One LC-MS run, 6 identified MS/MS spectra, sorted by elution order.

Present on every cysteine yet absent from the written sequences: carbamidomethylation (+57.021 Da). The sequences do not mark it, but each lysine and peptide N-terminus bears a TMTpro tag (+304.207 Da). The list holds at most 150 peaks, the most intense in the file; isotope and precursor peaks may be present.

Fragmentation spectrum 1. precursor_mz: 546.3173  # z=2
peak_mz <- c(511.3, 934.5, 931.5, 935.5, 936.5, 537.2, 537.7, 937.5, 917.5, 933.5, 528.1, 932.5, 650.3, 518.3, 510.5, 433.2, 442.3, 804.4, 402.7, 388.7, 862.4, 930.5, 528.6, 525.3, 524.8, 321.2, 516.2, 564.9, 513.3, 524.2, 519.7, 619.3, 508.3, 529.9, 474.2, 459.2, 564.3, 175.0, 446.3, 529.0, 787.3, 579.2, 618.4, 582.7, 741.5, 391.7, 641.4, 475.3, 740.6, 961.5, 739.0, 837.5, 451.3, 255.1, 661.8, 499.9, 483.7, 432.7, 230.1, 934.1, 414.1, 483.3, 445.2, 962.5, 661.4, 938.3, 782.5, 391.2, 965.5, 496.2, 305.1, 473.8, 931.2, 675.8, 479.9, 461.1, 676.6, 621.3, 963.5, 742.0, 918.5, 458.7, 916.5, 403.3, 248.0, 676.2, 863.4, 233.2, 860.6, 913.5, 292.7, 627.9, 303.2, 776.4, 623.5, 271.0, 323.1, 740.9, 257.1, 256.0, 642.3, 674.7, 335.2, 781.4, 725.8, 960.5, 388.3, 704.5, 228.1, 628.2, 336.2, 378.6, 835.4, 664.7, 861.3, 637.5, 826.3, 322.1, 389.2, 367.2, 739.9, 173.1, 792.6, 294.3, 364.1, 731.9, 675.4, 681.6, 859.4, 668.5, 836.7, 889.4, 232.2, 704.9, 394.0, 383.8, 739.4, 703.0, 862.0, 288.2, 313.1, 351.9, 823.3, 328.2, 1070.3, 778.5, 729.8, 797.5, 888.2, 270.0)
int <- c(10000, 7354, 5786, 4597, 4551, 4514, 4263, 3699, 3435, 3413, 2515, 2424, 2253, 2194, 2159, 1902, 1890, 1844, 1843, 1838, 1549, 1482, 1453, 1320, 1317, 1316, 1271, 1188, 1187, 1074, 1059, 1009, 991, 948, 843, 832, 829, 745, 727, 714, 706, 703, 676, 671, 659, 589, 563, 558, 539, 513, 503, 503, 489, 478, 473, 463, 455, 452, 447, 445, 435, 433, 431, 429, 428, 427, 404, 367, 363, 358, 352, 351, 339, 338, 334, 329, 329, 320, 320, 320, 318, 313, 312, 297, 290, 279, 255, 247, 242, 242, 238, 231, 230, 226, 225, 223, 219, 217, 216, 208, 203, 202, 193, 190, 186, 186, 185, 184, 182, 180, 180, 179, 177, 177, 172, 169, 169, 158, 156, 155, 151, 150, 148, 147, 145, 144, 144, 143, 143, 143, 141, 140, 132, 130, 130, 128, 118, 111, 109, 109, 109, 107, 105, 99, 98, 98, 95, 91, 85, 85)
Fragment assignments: 175.0 is y_1; 321.2 is b_4++; 402.7 is b_5++; 433.2 is y_3-H2O; 442.3 is b_1; 451.3 is y_3; 508.3 is y_4; 513.3 is b_2; 537.2 is precursor-H2O++; 579.2 is y_5; 641.4 is b_4; 642.3 is b_4 isotope; 650.3 is y_6; 804.4 is b_5; 917.5 is b_6; 918.5 is b_6 isotope
Best match: HAAGYLR (0.95)
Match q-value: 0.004
Organism: Streptomyces formicae

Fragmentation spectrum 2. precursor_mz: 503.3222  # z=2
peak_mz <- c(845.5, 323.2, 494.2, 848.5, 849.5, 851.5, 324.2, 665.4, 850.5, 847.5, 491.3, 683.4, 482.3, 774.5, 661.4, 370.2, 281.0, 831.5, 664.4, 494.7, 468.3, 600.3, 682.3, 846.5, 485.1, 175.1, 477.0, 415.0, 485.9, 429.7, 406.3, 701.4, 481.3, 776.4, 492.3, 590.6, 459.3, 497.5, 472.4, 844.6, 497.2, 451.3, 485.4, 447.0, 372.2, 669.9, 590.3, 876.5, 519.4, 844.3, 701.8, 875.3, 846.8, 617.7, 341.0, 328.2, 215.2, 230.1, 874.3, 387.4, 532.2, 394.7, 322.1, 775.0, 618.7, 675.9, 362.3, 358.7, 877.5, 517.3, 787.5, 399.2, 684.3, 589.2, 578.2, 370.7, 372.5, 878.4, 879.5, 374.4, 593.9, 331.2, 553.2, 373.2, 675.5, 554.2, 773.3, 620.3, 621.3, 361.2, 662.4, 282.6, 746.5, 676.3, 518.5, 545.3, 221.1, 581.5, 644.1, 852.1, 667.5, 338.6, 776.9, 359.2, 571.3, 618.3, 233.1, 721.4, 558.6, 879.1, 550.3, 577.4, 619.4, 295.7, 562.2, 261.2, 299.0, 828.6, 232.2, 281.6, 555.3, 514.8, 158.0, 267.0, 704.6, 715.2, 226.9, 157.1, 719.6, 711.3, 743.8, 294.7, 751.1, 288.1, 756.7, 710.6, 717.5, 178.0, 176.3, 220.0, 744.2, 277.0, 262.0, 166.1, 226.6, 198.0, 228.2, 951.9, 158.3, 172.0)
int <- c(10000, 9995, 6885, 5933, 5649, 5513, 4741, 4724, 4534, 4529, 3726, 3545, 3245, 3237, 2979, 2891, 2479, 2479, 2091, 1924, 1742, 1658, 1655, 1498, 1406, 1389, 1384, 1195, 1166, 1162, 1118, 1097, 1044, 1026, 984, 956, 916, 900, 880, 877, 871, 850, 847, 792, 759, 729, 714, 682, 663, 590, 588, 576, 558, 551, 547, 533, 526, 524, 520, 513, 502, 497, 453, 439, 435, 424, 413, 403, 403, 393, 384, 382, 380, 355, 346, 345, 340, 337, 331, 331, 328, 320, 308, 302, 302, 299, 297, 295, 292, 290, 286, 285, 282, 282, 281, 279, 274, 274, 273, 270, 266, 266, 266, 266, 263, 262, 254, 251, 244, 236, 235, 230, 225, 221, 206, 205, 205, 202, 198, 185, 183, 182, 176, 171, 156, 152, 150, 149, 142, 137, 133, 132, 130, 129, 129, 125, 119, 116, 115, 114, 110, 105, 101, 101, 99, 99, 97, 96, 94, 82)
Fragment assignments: 175.1 is y_1; 406.3 is b_1; 491.3 is a_2; 494.2 is precursor-H2O++; 519.4 is b_2; 590.6 is b_3; 600.3 is y_6; 661.4 is b_4; 662.4 is b_4 isotope; 774.5 is b_5; 831.5 is b_6
Best match: TIAAIGR (0.90)
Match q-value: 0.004
Organism: Streptomyces formicae

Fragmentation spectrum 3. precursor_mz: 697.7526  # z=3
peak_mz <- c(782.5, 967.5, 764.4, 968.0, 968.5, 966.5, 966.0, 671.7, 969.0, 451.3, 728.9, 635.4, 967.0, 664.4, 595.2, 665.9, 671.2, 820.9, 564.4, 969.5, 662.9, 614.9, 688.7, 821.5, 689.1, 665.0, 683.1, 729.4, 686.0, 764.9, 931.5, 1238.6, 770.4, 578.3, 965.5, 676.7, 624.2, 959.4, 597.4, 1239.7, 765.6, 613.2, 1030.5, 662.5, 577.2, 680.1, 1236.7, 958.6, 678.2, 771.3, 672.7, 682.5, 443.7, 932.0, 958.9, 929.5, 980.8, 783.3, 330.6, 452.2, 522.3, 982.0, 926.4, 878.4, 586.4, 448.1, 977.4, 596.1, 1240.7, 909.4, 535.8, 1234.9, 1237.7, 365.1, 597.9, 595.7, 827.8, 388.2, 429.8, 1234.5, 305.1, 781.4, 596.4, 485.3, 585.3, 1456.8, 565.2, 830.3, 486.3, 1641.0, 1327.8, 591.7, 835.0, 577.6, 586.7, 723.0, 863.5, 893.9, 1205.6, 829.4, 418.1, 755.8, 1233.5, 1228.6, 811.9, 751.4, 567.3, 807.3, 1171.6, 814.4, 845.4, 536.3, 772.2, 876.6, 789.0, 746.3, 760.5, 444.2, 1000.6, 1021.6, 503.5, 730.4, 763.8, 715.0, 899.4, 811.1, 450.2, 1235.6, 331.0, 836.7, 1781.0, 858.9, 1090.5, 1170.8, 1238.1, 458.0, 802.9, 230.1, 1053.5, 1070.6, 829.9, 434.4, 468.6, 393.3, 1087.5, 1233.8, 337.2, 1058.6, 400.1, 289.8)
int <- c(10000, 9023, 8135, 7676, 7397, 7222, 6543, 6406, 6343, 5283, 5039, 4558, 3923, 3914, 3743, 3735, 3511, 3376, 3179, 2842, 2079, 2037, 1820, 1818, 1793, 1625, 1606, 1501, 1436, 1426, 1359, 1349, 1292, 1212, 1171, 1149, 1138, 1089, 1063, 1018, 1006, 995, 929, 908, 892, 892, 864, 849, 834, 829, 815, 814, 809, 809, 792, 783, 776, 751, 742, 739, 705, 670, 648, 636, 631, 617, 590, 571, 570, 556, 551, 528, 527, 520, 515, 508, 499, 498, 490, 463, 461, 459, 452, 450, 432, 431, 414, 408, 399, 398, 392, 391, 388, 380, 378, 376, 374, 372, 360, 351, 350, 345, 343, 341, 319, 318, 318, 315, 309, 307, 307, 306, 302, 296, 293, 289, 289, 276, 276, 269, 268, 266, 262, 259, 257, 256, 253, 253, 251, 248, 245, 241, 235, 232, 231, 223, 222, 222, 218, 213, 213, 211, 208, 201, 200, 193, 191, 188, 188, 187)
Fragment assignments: 443.7 is b_5++; 451.3 is y_1; 452.2 is y_1 isotope; 535.8 is b_7++; 564.4 is y_2; 565.2 is y_2 isotope; 577.2 is b_8-H2O++; 586.4 is b_8++; 614.9 is b_9++; 635.4 is y_3; 664.4 is b_10++; 728.9 is b_11++; 764.9 is b_12++; 820.9 is b_13++; 863.5 is y_5; 1021.6 is y_7; 1070.6 is b_7; 1171.6 is b_8; 1205.6 is y_9; 1228.6 is b_9; 1327.8 is b_10; 1456.8 is b_11; 1641.0 is b_13
Best match: AQRPELATGVEALK (0.98)
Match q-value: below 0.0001
Organism: Streptomyces formicae

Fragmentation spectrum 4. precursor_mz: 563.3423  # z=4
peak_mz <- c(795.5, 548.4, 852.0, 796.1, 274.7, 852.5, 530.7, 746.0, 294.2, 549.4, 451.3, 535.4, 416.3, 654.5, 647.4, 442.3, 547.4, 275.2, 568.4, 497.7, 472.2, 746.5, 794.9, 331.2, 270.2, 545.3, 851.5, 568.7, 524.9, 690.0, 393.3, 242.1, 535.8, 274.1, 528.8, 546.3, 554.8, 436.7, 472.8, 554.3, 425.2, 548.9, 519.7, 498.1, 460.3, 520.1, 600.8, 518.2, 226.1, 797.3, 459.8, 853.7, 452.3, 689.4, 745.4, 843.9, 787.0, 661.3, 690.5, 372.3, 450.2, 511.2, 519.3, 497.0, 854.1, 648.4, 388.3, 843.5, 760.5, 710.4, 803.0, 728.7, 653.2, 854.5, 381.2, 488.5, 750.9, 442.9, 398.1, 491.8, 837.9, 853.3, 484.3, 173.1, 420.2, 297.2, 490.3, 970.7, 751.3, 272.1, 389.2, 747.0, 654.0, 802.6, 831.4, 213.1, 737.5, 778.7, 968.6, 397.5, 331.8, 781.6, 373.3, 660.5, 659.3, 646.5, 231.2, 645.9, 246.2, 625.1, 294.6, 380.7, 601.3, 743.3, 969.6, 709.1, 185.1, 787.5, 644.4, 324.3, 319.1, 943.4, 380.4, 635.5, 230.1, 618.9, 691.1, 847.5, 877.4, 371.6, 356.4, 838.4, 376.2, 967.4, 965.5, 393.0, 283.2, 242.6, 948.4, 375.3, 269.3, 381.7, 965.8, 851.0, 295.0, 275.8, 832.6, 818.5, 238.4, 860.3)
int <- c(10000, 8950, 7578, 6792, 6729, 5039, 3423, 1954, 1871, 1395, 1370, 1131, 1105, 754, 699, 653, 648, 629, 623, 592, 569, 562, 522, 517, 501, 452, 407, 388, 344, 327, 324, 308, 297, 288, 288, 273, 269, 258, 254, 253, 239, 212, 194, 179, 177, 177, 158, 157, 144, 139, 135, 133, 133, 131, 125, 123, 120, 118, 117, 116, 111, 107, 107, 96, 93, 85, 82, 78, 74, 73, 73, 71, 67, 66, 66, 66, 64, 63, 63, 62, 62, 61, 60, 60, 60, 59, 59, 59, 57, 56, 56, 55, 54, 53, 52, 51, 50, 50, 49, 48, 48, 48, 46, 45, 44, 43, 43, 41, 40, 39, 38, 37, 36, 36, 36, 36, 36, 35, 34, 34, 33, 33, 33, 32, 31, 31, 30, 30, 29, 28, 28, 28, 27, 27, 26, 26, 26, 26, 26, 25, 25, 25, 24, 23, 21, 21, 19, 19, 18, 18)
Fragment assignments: 274.7 is y_2++; 331.2 is y_3++; 451.3 is y_1; 452.3 is y_1 isotope; 535.4 is y_12+++; 548.4 is y_2; 647.4 is b_3; 648.4 is b_3 isotope; 654.5 is y_9++; 746.0 is b_11++; 795.5 is b_12++; 852.0 is b_13++
Best match: DINPQAPTHVLVIPK (0.99)
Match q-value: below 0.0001

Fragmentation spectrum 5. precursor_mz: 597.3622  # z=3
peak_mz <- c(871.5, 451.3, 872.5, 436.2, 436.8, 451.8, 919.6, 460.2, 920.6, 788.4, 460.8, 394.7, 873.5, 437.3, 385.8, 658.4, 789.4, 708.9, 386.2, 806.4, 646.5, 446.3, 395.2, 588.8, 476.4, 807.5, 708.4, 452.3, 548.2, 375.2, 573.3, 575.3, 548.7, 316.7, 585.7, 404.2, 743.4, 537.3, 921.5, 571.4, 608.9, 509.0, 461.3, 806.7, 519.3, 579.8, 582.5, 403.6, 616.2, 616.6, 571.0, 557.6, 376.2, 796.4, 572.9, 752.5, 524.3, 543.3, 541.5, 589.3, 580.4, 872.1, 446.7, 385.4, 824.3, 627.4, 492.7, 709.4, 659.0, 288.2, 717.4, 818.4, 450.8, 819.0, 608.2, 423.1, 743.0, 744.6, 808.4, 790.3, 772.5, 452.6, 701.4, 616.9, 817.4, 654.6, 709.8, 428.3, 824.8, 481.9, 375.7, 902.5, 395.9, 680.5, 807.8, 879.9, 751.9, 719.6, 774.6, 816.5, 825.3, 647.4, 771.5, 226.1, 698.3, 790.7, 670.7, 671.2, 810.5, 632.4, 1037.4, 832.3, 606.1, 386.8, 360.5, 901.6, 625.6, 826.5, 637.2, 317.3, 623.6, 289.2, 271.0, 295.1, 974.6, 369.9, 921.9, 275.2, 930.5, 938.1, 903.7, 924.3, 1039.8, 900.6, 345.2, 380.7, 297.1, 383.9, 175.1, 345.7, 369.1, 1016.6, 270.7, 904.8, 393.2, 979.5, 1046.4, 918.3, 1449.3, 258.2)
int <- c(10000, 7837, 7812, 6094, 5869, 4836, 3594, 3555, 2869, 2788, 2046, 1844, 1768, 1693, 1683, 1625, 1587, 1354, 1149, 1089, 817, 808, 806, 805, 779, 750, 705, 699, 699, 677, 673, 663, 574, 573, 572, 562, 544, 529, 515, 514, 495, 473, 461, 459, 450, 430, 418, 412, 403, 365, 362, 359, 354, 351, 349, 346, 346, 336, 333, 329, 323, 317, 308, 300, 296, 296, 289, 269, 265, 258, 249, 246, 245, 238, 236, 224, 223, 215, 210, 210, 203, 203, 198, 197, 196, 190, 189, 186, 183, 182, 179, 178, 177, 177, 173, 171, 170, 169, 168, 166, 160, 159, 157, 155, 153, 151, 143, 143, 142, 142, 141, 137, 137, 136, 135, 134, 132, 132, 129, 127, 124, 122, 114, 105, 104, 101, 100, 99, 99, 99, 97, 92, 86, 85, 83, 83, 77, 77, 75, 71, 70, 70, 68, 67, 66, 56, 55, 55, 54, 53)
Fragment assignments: 375.2 is y_3; 436.2 is y_9++; 460.2 is b_6++; 476.4 is y_4; 509.0 is b_7++; 519.3 is b_2; 572.9 is b_9++; 646.5 is y_6; 647.4 is y_6 isotope; 658.4 is b_11++; 708.9 is b_12++; 743.0 is b_13-H2O++; 788.4 is b_5-H2O; 789.4 is b_5-H2O isotope; 806.4 is b_5; 871.5 is y_9; 919.6 is b_6
Best match: TLLSSIPGAAVTSIR (0.99)
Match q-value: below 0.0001
Organism: Streptomyces formicae

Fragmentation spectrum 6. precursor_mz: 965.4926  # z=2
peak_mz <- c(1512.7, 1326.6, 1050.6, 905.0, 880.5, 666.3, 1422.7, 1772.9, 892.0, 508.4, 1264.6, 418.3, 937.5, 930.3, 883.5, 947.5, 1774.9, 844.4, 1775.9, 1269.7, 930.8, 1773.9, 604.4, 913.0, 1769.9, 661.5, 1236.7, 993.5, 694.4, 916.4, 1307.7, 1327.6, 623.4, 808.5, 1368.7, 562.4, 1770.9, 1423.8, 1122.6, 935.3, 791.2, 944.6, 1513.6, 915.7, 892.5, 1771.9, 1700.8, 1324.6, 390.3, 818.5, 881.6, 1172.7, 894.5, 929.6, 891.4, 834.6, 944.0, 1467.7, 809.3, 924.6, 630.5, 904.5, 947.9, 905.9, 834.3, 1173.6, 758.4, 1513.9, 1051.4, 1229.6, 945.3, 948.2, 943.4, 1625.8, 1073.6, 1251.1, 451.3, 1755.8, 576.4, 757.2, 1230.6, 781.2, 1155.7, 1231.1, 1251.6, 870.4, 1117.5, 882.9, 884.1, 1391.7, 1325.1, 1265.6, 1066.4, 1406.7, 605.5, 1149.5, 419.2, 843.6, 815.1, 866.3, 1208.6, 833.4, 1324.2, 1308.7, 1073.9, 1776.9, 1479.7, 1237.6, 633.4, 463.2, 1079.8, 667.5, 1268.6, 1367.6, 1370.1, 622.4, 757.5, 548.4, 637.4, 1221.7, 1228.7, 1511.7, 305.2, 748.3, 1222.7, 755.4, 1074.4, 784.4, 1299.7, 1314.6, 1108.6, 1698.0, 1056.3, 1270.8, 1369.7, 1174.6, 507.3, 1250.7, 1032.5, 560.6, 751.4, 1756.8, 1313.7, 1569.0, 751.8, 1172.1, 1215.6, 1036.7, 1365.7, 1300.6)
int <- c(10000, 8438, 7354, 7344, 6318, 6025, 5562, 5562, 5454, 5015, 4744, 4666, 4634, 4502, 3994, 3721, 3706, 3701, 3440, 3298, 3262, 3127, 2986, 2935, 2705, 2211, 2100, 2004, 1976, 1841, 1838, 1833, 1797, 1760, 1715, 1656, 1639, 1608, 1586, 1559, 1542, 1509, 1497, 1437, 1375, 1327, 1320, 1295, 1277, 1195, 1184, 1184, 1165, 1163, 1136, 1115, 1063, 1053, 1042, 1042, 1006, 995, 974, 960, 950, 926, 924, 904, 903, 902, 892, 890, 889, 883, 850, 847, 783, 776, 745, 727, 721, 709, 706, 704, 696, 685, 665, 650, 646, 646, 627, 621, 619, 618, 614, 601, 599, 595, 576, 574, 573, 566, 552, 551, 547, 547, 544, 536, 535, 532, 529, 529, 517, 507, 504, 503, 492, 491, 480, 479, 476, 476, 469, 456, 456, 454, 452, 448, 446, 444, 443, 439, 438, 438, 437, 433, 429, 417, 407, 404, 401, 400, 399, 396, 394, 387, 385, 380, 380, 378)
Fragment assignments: 390.3 is a_1; 418.3 is b_1; 419.2 is b_1 isotope; 576.4 is a_2; 604.4 is b_2; 605.5 is b_2 isotope; 666.3 is y_5; 667.5 is y_5 isotope; 880.5 is y_7; 881.6 is y_7 isotope; 1032.5 is b_6-H2O; 1050.6 is b_6; 1051.4 is b_6 isotope; 1229.6 is y_10; 1230.6 is y_10 isotope; 1236.7 is a_8; 1264.6 is b_8; 1265.6 is b_8 isotope; 1307.7 is a_9; 1326.6 is y_11; 1327.6 is y_11 isotope; 1406.7 is b_10; 1512.7 is y_12; 1513.6 is y_12 isotope; 1755.8 is b_12; 1756.8 is b_12 isotope
Best match: IWPYADVDAAWYR (0.99)
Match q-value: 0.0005
Organism: Streptomyces formicae

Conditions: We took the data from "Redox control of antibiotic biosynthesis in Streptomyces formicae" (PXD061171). The specimen is from Streptomyces formicae. Experimental condition: material: whole-cell biomass; medium: SFM agar; time: 5 days growth. Protease: trypsin. Mass spectrometer: Orbitrap Eclipse. Fragmentation method: CID. Low-resolution MS/MS; allow 0.5 m/z on fragment masses.